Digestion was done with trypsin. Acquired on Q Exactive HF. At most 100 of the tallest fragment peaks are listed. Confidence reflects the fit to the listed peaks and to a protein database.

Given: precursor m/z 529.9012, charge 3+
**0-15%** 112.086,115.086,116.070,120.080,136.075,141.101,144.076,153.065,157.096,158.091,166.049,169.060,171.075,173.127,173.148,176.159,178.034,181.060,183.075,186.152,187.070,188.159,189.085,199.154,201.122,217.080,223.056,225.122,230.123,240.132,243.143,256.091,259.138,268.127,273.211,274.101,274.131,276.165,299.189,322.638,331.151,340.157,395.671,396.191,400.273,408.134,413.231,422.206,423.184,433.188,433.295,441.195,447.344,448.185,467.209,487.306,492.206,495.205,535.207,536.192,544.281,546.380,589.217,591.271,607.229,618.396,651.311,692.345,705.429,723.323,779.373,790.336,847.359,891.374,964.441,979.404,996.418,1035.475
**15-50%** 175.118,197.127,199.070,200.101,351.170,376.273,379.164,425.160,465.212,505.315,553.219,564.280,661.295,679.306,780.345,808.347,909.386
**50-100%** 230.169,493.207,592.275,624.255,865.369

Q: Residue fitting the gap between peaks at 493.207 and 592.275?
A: They sit 99.068 apart, and that matches valine (V) (residue mass 99.068).

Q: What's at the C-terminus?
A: Arginine, R.

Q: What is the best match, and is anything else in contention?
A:
  [TMT6plex]-C[Methylthio]NVSEGVAQC[Methylthio]TR, probability 99%

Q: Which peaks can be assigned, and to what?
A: 112.09 (imm. R-NH3); 157.10 (int GV); 158.09 (y1-NH3); 169.06 (int EG-H2O); 175.12 (y1); 187.07 (int EG); 189.09 (int SE-CO); 199.07 (int SE-H2O); 200.10 (int AQ); 217.08 (int SE); 230.17 (cleaved tag); 256.09 (int SEG-H2O); 259.14 (y2-NH3); 274.10 (int SEG); 276.17 (y2); 351.17 (a1); 379.16 (b1); 408.13 (y3-NH3); 425.16 (y3); 465.21 (a2); 493.21 (b2); 535.21 (y4-H2O); 536.19 (y4-NH3); 553.22 (y4); 564.28 (a3); 592.28 (b3); 607.23 (y5-NH3); 624.26 (y5); 651.31 (a4); 661.30 (b4-H2O); 679.31 (b4); 723.32 (y6); 780.35 (y7); 790.34 (b5-H2O); 808.35 (b5); 847.36 (b6-H2O); 865.37 (b6); 891.37 (y8-H2O); 909.39 (y8); 964.44 (b7); 996.42 (y9); 1035.48 (b8)

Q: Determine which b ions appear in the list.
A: b1, b2, b3, b4, b5, b6, b7 and b8.

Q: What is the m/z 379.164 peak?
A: The ion at m/z 379.164 is b1, corresponding to the first residue (C), charge 1+.